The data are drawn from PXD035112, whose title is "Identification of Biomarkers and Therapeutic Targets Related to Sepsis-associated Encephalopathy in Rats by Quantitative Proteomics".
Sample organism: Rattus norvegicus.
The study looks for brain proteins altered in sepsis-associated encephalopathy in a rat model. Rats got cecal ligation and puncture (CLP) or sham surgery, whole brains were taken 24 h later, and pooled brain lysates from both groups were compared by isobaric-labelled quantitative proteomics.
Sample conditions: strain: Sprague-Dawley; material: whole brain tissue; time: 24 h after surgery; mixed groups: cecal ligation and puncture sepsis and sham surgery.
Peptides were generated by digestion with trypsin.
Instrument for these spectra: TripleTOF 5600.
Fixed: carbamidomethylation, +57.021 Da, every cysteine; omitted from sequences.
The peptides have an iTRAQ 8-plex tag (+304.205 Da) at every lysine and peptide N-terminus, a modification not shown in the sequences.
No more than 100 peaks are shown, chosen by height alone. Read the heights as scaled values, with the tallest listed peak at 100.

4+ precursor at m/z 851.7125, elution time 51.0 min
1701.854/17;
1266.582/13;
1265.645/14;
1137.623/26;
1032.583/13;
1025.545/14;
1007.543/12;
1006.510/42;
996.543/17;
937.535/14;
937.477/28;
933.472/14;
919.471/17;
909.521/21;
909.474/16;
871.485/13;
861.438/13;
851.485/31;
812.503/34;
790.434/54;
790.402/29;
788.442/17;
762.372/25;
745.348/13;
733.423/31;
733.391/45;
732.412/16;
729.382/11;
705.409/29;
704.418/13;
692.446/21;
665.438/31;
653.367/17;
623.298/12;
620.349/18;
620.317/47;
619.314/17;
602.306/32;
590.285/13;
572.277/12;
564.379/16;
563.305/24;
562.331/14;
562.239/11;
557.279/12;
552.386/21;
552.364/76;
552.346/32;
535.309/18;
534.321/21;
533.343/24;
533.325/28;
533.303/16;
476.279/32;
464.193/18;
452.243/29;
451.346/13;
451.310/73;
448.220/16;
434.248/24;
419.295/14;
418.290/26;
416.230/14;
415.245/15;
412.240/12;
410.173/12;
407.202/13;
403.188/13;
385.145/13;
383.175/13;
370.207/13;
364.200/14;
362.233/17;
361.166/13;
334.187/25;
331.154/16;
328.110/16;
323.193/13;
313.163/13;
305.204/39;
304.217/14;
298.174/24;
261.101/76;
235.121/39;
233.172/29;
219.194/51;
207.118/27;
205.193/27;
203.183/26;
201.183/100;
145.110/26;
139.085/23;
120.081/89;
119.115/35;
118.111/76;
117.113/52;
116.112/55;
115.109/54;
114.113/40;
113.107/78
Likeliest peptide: GNSGLGFSIAGGIDNPHVPDDPGIFITK
Certainty: 0.90
Formula: C139[13C]14H239N39[15N]2O46
Precursor mass error: +5.2 ppm
Bonds covered: 11 of 27
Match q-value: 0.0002
Stretches of unproven order: F7-I9, A10-I24
Annotated peaks: 113.107 is reporter, 114.113 is reporter, 115.109 is reporter, 116.112 is reporter, 117.113 is reporter, 118.111 is reporter, 119.115 is reporter, 328.110 is internal-PDD, 334.187 is internal-PHV, 362.233 is b1, 451.310 is y1, 476.279 is b2, 535.309 is a3, 552.364 is y2, 563.305 is b3, 602.306 is b4-H2O, 620.317 is b4, 665.438 is y3, 733.423 is b5, 790.434 is b6, 812.503 is y4, 1006.510 is b8-H2O, 1137.623 is b9